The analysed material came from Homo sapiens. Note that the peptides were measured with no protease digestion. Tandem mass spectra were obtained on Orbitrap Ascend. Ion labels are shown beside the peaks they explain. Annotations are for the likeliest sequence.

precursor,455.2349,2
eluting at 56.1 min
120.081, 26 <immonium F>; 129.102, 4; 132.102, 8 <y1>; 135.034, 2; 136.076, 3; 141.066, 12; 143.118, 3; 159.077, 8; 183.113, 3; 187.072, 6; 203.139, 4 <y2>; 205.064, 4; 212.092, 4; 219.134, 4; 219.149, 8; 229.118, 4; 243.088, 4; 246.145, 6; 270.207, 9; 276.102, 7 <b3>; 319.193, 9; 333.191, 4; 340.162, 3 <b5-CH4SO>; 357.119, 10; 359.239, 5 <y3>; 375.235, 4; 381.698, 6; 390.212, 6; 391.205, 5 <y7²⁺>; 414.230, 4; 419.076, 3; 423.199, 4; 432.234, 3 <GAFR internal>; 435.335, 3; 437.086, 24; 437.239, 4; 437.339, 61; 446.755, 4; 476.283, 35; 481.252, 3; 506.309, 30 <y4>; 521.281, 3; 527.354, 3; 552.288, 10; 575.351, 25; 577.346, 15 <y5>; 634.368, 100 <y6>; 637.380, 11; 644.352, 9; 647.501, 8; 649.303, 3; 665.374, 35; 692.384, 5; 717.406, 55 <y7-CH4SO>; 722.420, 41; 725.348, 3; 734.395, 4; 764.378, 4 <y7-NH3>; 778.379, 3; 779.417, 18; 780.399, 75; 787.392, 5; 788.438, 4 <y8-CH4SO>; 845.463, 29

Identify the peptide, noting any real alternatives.
- GAM(ox)GAFRAL, 0.99

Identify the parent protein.
Tumor necrosis factor receptor superfamily member 18 (TNFRSF18, Q9Y5U5), residues 5 to 13.

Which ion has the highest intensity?
The peak at m/z 634.368 is the ion y6, which here means the last 6 residues (GAFRAL), charge 1+.